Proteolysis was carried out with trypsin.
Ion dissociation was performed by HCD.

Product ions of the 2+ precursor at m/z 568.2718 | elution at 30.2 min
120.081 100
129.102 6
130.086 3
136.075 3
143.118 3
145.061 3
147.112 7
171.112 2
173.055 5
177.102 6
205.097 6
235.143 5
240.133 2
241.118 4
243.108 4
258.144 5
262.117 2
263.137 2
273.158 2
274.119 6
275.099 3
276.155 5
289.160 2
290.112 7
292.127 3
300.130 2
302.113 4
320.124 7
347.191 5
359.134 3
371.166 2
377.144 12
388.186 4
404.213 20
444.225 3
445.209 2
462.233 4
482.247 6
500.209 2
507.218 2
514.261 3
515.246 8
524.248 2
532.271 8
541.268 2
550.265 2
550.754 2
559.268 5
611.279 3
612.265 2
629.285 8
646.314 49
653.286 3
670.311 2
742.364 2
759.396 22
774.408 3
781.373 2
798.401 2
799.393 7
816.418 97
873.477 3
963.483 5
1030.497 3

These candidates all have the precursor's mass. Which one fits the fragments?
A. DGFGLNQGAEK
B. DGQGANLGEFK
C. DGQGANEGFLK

Candidate A.

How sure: very high, 99%
What each peak is: immonium F = 120.081 | y8 = 816.418 | y6 = 646.314 | y7 = 759.396 | y4 = 404.213 | b4 = 377.144 | y5 = 532.271 | y6-NH3 = 629.285 | y5-NH3 = 515.246 | b3 = 320.124 | y1 = 147.112 | y8-NH3 = 799.393 | int. GF = 205.097 | int. GF-CO = 177.102 | y9(2+) = 482.247 | y1-H2O = 129.102 | y2-H2O = 258.144 | b2 = 173.055 | y3 = 347.191 | precursor-H2O(2+) = 559.268 | y2 = 276.155 | y9 = 963.483 | int. NQ = 243.108 | b3-H2O = 302.113 | b4-H2O = 359.134 | y1-NH3 = 130.086 | int. GL-CO = 143.118 | y5-H2O = 514.261 | a3 = 292.127 | a2 = 145.061 | int. NQG = 300.130 | int. NQGA = 371.166 | int. GFG = 262.117 | int. GL = 171.112 | y7-NH3 = 742.364 | y8-H2O = 798.401